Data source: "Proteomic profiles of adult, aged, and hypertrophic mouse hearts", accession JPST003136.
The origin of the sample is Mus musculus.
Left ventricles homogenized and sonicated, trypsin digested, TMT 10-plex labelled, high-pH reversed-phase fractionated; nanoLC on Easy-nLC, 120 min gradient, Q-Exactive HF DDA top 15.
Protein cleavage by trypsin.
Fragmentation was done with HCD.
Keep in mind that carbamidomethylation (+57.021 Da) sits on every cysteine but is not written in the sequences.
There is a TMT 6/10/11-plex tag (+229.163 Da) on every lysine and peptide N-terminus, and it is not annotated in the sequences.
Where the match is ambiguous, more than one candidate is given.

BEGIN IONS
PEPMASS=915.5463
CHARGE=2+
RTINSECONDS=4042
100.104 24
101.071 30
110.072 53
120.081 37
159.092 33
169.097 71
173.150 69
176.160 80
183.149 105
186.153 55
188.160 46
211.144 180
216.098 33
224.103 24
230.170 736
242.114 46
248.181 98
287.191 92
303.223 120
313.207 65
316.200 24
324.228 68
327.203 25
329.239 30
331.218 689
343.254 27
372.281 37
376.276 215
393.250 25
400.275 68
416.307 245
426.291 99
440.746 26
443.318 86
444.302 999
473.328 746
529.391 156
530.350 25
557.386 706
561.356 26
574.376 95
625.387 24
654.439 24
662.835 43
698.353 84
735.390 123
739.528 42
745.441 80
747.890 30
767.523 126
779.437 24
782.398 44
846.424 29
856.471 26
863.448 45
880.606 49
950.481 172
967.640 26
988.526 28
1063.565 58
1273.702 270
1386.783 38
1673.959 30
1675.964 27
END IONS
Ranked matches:
#1 TIIPLISQ[Deamidated]CTPK 0.85
Formula: C77[13C]8H146N16[15N]2O23S; Calculated monoisotopic mass: 1829.0738 Da; Mass error: +2.3 ppm; Bond coverage: 10 of 11; Organism: Mus musculus; Residues whose order the peaks leave open: Q8-C9
Marked peaks: 183.149 internal IP-28; 211.144 internal IP; 230.170 intact tag; 303.223 a1; 324.228 internal IIP; 331.218 b1; 376.276 y1; 416.307 a2; 426.291 b2-18; 444.302 b2; 473.328 y2; 529.391 a3; 557.386 b3; 574.376 y3; 654.439 b4; 739.528 a5; 767.523 b5; 846.424 y5-17; 863.448 y5; 880.606 b6; 950.481 y6; 967.640 b7; 1063.565 y7; 1273.702 y9; 1386.783 y10